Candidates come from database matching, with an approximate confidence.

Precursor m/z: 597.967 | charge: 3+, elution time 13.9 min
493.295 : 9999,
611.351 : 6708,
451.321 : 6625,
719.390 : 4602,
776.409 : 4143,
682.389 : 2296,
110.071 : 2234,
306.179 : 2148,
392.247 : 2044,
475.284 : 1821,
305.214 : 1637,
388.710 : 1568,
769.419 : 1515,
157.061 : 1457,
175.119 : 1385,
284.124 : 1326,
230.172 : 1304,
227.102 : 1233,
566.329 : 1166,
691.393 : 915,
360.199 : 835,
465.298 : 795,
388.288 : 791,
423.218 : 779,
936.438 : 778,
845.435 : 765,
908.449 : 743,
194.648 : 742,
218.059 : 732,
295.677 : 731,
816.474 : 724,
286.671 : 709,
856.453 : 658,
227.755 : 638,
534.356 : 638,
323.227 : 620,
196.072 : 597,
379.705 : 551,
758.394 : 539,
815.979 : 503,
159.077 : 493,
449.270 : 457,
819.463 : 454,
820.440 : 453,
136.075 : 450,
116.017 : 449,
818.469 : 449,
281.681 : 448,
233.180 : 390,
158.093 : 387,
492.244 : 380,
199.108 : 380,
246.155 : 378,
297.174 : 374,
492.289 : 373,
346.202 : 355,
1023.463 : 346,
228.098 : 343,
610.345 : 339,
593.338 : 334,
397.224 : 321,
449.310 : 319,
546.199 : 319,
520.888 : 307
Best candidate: [TMTpro]-STPEGC[Carbamidomethyl]SSAC[Carbamidomethyl]K[TMTpro]
Probability correct: 99%
Molecular formula: C60[13C]14H124N16[15N]4O26S2
Monoisotopic mass: 1790.8788 Da
Backbone bonds with an ion: 9 of 10
Residues the ladder does not order: P3-E4
Ion assignments: 159.077: int. SA | 199.108: int. TP | 218.059: int. GC[Carbamidomethyl] | 227.102: int. PE | 284.124: int. PEG | 305.214: whole tag | 306.179: y2(2+) | 392.247: b1 | 451.321: y1 | 465.298: a2 | 475.284: b2-H2O | 493.295: b2 | 593.338: y2-H2O | 611.351: y2 | 682.389: y3 | 691.393: a4 | 719.390: b4 | 758.394: b5-H2O | 769.419: y4 | 776.409: b5 | 856.453: y5 | 908.449: a6 | 936.438: b6

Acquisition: Sample source (organism): Homo sapiens. Digestion protease: trypsin. The method of fragmentation was HCD.